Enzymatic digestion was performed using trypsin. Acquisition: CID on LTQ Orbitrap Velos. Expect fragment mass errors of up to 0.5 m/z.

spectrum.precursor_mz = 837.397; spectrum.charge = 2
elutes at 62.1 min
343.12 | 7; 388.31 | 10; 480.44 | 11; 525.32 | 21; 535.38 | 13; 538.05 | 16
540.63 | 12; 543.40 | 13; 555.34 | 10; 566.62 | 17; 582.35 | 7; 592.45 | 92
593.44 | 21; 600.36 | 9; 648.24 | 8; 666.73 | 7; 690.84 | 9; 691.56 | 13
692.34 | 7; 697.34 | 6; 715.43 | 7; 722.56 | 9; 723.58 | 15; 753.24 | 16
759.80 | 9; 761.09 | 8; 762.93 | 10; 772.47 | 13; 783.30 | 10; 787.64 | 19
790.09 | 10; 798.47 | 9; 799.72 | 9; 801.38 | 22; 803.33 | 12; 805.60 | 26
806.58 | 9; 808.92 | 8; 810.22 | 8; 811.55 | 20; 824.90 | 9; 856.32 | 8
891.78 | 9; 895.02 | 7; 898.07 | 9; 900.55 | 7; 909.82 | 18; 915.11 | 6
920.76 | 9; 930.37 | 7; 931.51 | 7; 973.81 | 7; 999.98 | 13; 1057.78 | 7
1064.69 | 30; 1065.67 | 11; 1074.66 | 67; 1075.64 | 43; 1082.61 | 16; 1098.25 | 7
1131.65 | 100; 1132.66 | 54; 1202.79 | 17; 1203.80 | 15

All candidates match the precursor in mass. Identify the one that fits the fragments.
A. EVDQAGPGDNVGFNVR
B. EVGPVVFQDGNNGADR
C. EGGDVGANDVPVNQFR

Pick A, EVDQAGPGDNVGFNVR. b and y ions matched in the spectrum: 17 for A, 3 for B and 2 for C.

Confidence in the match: confident, 99%
Peak assignments: [(388.31, "y3+"), (525.32, "b5-H2O+"), (535.38, "y4+"), (538.05, "y10++"), (543.40, "b5+"), (566.62, "y11++"), (582.35, "b6-H2O+"), (592.45, "y5+"), (593.44, "y5+ iso1"), (600.36, "b6+"), (691.56, "y6+"), (697.34, "b7+"), (723.58, "y14++"), (787.64, "y7-H2O+"), (805.60, "y7+"), (806.58, "y7+ iso1"), (1074.66, "y10+"), (1075.64, "y10+ iso1"), (1082.61, "b11+"), (1131.65, "y11+"), (1132.66, "y11+ iso1"), (1202.79, "y12+"), (1203.80, "y12+ iso1")]